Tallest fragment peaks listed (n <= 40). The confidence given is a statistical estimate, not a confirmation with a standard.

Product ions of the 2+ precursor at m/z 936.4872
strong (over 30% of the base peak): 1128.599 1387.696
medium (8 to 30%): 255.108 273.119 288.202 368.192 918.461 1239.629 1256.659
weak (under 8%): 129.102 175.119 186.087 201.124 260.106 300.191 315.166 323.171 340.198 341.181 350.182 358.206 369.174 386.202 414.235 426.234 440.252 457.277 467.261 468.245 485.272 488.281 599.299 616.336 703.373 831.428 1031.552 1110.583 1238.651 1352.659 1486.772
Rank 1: ANSLVMQPISQSQAEIR
Est. probability: 99%
Mods: none; Error: +1.5 ppm; Intensity explained: 93%; Bonds covered: 14 of 16; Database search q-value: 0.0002; Residues the ladder does not order: A1-N2, A14-E15
Explained peaks:
- y1, 175.119
- b2, 186.087
- int SL, 201.124
- b3-H2O, 255.108
- int MQ, 260.106
- b3, 273.119
- y2, 288.202
- int SLV, 300.191
- int NSL, 315.166
- a4, 358.206
- b4-H2O, 368.192
- b4-NH3, 369.174
- b4, 386.202
- int NSLV, 414.235
- int QPIS, 426.234
- a5, 457.277
- b5-H2O, 467.261
- b5-NH3, 468.245
- b5, 485.272
- y4, 488.281
- y5, 616.336
- y6, 703.373
- y7, 831.428
- y8, 918.461
- y9, 1031.552
- y10-H2O, 1110.583
- y10, 1128.599
- y11-H2O, 1238.651
- y11-NH3, 1239.629
- y11, 1256.659
- y12, 1387.696
- y13, 1486.772

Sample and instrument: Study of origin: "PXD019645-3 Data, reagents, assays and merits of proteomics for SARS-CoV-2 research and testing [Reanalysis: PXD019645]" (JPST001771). The protease here was trypsin. For these measurements the instrument was Orbitrap Fusion Lumos.